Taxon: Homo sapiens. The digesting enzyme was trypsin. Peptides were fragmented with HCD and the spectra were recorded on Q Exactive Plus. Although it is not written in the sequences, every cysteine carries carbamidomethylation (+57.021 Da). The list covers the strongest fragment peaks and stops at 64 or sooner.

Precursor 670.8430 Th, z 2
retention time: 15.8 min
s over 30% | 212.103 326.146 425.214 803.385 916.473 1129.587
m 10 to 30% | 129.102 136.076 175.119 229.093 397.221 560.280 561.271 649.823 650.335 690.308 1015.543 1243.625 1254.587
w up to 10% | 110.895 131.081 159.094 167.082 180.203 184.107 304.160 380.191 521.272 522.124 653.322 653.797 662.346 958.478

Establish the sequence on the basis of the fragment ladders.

Precursor m/z = 670.8430, charge = 2+, neutral mass = 1339.671 Da.

With water plus a proton (19.018) as the starting point, the y ladder from the C-terminus reads:
y1 175.119: +156.101 = R
y2 304.160: +129.041 = E
y? 690.308: +386.148 = an unassigned stretch
y? 803.385: +113.077 = L/I
y? 916.473: +113.088 = L/I
y? 1015.543: +99.070 = V
y? 1129.587: +114.044 = N
y? 1243.625: +114.038 = N
Gap between the last y ion and the whole peptide (MH+): 97.05 = P

b-ion ladder, read starting at the N-terminus, from a single proton (1.007):
b2 212.103: +211.096 = a gap that may be N + P (this step gives no order)
b3 326.146: +114.043 = N
b4 425.214: +99.068 = V

Putting the steps together: PNNVLL{386.148}ER. This is not a full sequence. L stands for leucine or isoleucine, which have the same mass.

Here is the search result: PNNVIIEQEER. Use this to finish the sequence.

386.148: EQE, 386.144 by calculation
Its calculated mass is 1339.673 Da, and the precursor gives 1339.671.

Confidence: confident, 99%
Peaks accounted for: [(175.119, "y1"), (184.107, "a2"), (212.103, "b2"), (229.093, "int NN"), (304.160, "y2"), (326.146, "b3"), (397.221, "a4"), (425.214, "b4"), (521.272, "b5-NH3"), (690.308, "y5"), (803.385, "y6"), (916.473, "y7"), (1015.543, "y8"), (1129.587, "y9"), (1243.625, "y10")]